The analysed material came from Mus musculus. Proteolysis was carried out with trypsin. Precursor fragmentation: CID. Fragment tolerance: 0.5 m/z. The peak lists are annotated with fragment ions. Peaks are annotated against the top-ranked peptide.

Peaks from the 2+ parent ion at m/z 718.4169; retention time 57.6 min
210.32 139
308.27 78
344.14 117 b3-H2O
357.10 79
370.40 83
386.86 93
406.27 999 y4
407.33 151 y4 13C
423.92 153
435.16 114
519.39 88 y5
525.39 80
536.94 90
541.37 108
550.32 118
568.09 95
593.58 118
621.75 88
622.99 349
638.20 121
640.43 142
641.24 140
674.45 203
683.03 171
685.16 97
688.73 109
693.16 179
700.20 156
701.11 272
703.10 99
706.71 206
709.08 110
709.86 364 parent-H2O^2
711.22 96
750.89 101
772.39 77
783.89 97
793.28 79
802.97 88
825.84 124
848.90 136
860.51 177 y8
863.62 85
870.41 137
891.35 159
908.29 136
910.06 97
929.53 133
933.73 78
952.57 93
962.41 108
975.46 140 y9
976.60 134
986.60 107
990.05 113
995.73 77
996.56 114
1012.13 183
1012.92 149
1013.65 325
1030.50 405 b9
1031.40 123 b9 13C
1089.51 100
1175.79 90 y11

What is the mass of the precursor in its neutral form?
The expression (m/z − 1.00728) × 2 evaluates to 1434.819 Da.

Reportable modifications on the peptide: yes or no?
Yes (a heavy SILAC label on K13).

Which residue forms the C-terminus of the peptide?
Lysine, symbol K.

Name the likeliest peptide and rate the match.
{"IFTVDNNLLPVGK(+6.02)": "confident"}

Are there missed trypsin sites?
No site was missed.